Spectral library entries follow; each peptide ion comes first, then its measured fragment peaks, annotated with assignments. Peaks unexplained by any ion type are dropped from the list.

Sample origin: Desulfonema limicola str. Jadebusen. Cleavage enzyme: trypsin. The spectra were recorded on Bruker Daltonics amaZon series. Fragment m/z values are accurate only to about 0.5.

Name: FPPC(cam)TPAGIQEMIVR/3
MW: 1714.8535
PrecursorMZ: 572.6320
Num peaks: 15
175.12 9 y1
274.23 25 y2
387.29 54 y3
471.54 13 b9++
518.48 10 y4
600.05 90 b11++
647.46 91 y5
656.29 10 b12-H2O++
665.54 11 b12++
721.95 22 b13++
757.48 13 y6-H2O
771.39 56 b7 or b14++
775.40 100 y6
828.41 21 b8
1069.61 12 b10
ID confidence: 0.99

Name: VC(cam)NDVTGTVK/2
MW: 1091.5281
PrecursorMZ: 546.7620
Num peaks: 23
147.11 3 y1
246.18 6 y2
260.08 41 b2
347.20 3 y3
374.19 5 b3
386.24 3 y4-H2O
404.36 25 y4
489.23 16 b4
497.32 47 y9++
505.44 38 y5
560.41 4 a5
570.33 2 b5-H2O
571.25 7 b5-NH3
588.29 11 b5
604.51 29 y6
671.35 8 b6-H2O
689.41 6 b6
719.55 14 y7
816.53 6 y8-NH3
833.54 100 y8
929.51 2 b9-NH3
930.42 1 b9-NH3 13C
946.48 2 b9
ID confidence: 0.99

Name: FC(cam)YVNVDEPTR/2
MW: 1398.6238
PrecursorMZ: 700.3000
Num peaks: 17
308.12 60 b2
373.35 45 y3
471.29 28 b3
502.25 100 y4
542.35 25 a4
570.37 28 b4
617.43 98 y5
626.83 22 y10++
691.54 98 prec-H2O++
766.40 67 b6-NH3
767.54 11 b6-NH3 13C
783.57 55 b6
830.50 61 y7
898.39 43 b7
929.66 26 y8
1027.56 33 b8
1092.67 40 y9
ID confidence: 0.99

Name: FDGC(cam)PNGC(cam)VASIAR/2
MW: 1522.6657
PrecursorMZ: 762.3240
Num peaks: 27
175.01 4 y1
246.02 14 y2
262.93 5 b2
320.16 7 b3
359.30 9 y3
446.30 14 y4
452.23 6 a4
480.26 43 b4
514.12 10 y10-H2O++
517.29 18 y5
522.89 20 y10++
616.50 14 y6
631.38 16 y12++
673.36 2 b6-H2O
689.01 7 y13++
776.40 7 y7
833.48 11 y8
890.49 2 b8-H2O
908.27 5 b8
947.76 9 y9
1007.46 8 b9
1027.58 4 y10-NH3
1044.65 100 y10
1061.48 4 b10-NH3
1078.55 10 b10
1079.45 4 b10 13C
1349.63 8 b13
ID confidence: 0.99

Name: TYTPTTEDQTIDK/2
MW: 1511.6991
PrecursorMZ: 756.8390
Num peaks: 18
237.09 21 a2
264.97 27 b2
366.26 33 b3
476.60 9 y4
565.31 6 y10-H2O++
574.29 59 y10++
604.52 8 y5
615.90 49 y11-H2O++
624.89 100 y11++
647.43 12 b6-H2O
648.41 5 b6-H2O 13C
697.61 7 y12-H2O++
848.33 9 y7
849.41 4 y7 13C
1020.61 5 b9-NH3
1130.61 6 y10-NH3
1147.71 81 y10
1148.66 30 y10 13C
ID confidence: 0.99